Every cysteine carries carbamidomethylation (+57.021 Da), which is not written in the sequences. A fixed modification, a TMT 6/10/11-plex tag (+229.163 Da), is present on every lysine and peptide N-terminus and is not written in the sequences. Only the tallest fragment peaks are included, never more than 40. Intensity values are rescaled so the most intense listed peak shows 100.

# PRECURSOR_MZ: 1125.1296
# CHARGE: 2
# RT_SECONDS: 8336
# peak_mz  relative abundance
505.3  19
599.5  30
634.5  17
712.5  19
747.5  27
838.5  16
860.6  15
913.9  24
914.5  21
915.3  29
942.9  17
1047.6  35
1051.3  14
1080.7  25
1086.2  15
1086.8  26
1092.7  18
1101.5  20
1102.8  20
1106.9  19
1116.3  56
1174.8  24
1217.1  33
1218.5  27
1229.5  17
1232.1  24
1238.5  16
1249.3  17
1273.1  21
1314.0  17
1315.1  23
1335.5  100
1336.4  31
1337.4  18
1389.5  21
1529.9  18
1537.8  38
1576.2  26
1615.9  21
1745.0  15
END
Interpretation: IQQLNSNFSQLLEEK - 99%
PTMs: only the fixed ones
Calculated mass: 2248.2469 Da
Share of listed intensity explained: 28%
Bond coverage: 7 of 14
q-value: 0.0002
Species: Homo sapiens
Precursor neutral mass: 2248.245 Da
Peak labels: 505.3 [y2]; 599.5 [b3]; 634.5 [y3]; 712.5 [b4]; 747.5 [y4]; 860.6 [y5]; 1116.3 [precursor-H2O(2+)]; 1174.8 [b8]; 1537.8 [y11]; 1615.9 [b12]; 1745.0 [b13]

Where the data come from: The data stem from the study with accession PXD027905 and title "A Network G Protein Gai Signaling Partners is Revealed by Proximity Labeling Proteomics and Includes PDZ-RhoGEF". Sample origin: Homo sapiens. The study used BioID2 proximity labeling in intact cells to find proteins that selectively interact with the GTP-bound (active) form of Gαi1. Biotinylated proteins from cells expressing BioID2-tagged Gαi1 constructs, including a constitutively active mutant, were compared by TMT 10-plex quantitative proteomics. All conditions are multiplexed in one pooled, fractionated sample. Digest: trypsin. The mass spectrometer used was Orbitrap Fusion, with CID as the fragmentation method. Fragments were measured at unit resolution, so match them within 0.5 m/z.